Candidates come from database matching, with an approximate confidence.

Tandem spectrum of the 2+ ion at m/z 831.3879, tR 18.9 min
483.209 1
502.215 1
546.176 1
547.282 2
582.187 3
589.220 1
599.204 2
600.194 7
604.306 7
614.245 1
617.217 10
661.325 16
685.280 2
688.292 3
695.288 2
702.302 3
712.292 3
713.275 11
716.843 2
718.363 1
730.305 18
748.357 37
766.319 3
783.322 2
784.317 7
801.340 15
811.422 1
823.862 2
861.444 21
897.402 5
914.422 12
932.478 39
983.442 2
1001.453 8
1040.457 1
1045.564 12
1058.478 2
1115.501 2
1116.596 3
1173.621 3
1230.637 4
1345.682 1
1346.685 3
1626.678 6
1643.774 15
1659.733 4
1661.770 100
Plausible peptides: {"DNSDGGAIALSGGPSTSR": "99%"}
Modified residues: none; Calculated mass: 1660.7653 Da; Order taken from the database: D1-S3, P14-R18
Matched peaks: y5 at 547.282 | y6 at 604.306 | y7 at 661.325 | y8 at 748.357 | y9 at 861.444 | y10 at 932.478 | y11 at 1045.564 | y12 at 1116.596 | y13 at 1173.621 | y14 at 1230.637 | y15 at 1345.682 | b6 at 546.176 | b7 at 617.217 | b8 at 730.305 | b9 at 801.340 | b10 at 914.422 | b11 at 1001.453 | b12 at 1058.478 | b13 at 1115.501 | b7-H2O at 599.204 | b7-NH3 at 600.194 | b8-H2O at 712.292 | b8-NH3 at 713.275 | b9-H2O at 783.322 | b9-NH3 at 784.317 | b10-NH3 at 897.402 | b11-H2O at 983.442 | b12-H2O at 1040.457 | a7 at 589.220 | a8 at 702.302 | p at 1661.770

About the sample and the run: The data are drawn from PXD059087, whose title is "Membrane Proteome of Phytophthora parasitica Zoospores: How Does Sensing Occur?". The sample is from Phytophthora nicotianae. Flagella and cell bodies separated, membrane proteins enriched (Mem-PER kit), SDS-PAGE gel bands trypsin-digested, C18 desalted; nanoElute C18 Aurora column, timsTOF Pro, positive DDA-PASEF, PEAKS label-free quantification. Recorded for this sample: material: zoospore cell body membrane fraction; time: zoospore stage; medium: V8 liquid medium, then 2% water agar for 7 days, zoospores released in water; extract: membrane-enriched (Mem-PER), SDS-PAGE gel band in-gel tryptic digest. The sample was digested using trypsin. Measured on timsTOF Pro.